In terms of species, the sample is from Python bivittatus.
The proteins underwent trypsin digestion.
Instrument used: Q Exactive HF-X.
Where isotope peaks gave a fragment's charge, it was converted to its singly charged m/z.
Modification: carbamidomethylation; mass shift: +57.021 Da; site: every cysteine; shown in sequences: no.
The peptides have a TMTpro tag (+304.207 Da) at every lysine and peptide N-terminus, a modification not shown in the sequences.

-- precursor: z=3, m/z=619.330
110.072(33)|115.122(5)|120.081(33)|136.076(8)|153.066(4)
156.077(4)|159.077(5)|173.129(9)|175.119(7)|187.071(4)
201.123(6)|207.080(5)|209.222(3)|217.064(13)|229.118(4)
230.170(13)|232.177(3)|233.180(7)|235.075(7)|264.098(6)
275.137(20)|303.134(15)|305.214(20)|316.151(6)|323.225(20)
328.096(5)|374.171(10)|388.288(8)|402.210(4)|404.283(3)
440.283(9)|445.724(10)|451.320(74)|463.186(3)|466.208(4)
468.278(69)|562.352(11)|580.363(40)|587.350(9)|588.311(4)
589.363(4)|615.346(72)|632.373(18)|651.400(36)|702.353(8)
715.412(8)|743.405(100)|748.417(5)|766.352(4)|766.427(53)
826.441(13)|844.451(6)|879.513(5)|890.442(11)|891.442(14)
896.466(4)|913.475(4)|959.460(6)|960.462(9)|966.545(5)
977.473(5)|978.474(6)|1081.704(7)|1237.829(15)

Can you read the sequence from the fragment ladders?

The 3+ precursor ion, m/z 619.330, has neutral mass 1854.968 Da.

Start at 19.018 (water plus a proton) and follow the y series from the C-terminus:
y1 451.320: +432.302 = K(+304.21)
y2 580.363: +129.043 = E
y3 651.400: +71.037 = A
y4 766.427: +115.027 = D
y5 879.513: +113.086 = L/I
y6 966.545: +87.032 = S
From the final y ion to the whole peptide (MH+): 889.43 = residues left unassigned

b series read N-terminus first; origin at a proton (1.007):
b1 468.278: +467.271 = Y with the terminal +304.21
b2 615.346: +147.068 = F
b3 743.405: +128.059 = Q
b4 890.442: +147.037 = M(+15.99)
b5 977.473: +87.031 = S

This spectrum was matched to YFQM(ox)SLDAEK, which has a computed mass of 1854.968 Da. The masses do not tell L from I, so that choice is not read from the ladders.

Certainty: 0.99
Ion assignments: imm F at 120.081; imm Y at 136.076; int(DA-28) at 159.077; int(SL-28) at 173.129; int(DA) at 187.071; int(SL) at 201.123; int(M(ox)S-28) at 207.080; int(M(ox)S-18) at 217.064; int(LD) at 229.118; int(M(ox)S) at 235.075; tag ion at 305.214; int(SLD) at 316.151; a1 at 440.283; y1 at 451.320; int(M(ox)SLD) at 463.186; b1 at 468.278; y2-18 at 562.352; y2 at 580.363; a2 at 587.350; b2 at 615.346; y3 at 651.400; a3 at 715.412; b3 at 743.405; y4-18 at 748.417; y4 at 766.427; b4-64 at 826.441; y5 at 879.513; b4 at 890.442; b5-64 at 913.475; b5-18 at 959.460; y6 at 966.545; b5 at 977.473